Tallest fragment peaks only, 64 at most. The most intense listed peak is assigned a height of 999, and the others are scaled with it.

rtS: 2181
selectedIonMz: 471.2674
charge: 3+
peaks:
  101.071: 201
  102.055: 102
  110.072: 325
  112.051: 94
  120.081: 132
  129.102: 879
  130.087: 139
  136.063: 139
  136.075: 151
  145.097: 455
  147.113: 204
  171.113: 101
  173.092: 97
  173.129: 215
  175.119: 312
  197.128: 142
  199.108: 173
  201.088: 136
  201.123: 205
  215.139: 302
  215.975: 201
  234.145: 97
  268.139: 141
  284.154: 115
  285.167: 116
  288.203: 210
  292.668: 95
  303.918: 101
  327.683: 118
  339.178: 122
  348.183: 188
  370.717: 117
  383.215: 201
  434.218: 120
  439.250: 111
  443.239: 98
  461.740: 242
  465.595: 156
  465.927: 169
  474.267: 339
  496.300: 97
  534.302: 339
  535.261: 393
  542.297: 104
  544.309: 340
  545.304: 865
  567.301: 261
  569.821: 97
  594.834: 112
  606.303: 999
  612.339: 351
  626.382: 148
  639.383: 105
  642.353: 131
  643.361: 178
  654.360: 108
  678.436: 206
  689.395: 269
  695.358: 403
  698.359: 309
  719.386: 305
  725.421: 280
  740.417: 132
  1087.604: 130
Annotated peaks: 147.113 y1+, 234.145 y2+, 612.339 y5+, 740.417 y6+, 542.297 y9++, 642.353 y11++, 129.102 y1-H2O+, 130.087 y1-NH3+, 465.595 precursor-NH3+++, 101.071 imm. Q, 102.055 imm. E, 110.072 imm. H, 465.927 precursor-NH3+++ iso1
Leading candidate: KTVETLQHQLSK (fairly high)
Calculated monoisotopic mass: 1410.7831 Da; Bond coverage: 6 of 11; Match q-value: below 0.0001; Source protein: GRIP and coiled-coil domain-containing protein 2 (Gcc2, Q8CHG3); Position in protein: 1448-1459; Organism: Mus musculus; Measured neutral mass: 1410.780 Da; Residues the ladder does not order: T2-V3, E4-L6, H8-L10

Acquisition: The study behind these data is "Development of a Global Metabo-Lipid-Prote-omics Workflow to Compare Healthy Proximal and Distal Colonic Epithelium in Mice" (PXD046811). Sample: Mus musculus. Experimental condition: genotype: wild type; health: healthy. The digestion used trypsin. MS instrument: Q Exactive HF-X | fragmentation: HCD.